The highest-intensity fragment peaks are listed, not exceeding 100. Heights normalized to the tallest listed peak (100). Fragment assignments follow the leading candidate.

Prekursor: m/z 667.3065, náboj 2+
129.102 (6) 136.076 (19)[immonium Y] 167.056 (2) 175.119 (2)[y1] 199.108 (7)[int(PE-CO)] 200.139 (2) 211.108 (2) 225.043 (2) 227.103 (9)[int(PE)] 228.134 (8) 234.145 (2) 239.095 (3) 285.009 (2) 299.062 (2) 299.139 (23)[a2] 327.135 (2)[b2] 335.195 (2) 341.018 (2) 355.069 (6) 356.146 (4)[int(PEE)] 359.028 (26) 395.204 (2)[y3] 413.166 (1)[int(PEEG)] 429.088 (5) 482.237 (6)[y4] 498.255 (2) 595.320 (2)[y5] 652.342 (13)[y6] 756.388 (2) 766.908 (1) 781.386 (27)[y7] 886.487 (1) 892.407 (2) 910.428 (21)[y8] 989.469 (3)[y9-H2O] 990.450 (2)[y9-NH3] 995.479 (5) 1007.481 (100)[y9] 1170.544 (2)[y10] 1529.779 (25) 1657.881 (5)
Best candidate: YYPEEGLSGYR
Match confidence: 0.99
Formula: C61H84N14O20 | Calculated monoisotopic mass: 1332.5986 Da | Precursor mass error: -0.1 ppm | Intensity explained: 67% | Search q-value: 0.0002 | Protein: RING-type E3 ubiquitin transferase (LOC113504135, A0A7E5WMW4) | Residues: 611-621 | Stretches of unproven order: G9-Y10

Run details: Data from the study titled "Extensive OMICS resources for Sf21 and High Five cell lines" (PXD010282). The study's record names Spodoptera frugiperda and Trichoplusia ni. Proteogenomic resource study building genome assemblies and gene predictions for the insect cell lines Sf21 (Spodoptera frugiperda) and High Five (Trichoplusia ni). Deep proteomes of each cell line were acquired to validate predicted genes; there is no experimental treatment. Cleaved with trypsin. Multiply charged fragments may be listed at their singly charged m/z, since the data were charge-deconvoluted.